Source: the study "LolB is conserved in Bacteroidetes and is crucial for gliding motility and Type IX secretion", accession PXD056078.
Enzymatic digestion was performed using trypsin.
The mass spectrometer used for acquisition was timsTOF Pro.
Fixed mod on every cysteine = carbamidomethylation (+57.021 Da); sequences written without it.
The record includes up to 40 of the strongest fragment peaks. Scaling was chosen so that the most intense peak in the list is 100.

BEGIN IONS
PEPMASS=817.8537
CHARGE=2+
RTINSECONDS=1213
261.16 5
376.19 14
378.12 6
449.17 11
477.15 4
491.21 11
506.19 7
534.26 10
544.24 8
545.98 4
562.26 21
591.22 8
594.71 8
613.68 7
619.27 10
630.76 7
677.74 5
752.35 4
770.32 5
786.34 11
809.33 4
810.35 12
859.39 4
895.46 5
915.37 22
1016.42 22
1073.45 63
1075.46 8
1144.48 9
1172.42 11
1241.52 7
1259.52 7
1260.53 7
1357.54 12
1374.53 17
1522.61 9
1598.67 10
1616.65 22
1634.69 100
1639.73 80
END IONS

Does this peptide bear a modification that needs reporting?
No, nothing to report.

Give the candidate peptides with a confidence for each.
IFDDAGTENQDTTAH [99%]

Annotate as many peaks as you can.
y5+ 544.24, y7+ 786.34, y8+ 915.37, y9+ 1016.42, y10+ 1073.45, y11+ 1144.48, y12+ 1259.52, y13+ 1374.53, b2+ 261.16, b3+ 376.19, b4+ 491.21, b5+ 562.26, b6+ 619.27, y12-H2O+ 1241.52, y13-NH3+ 1357.54, a5+ 534.26, precursor-NH3++ 809.33, precursor+ 1634.69, FDDA internal 449.17, y12+ isotope 1260.53

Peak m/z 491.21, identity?
Ion: b4+. m/z: 491.21. Corresponds to the first 4 residues (IFDD), charge 1+.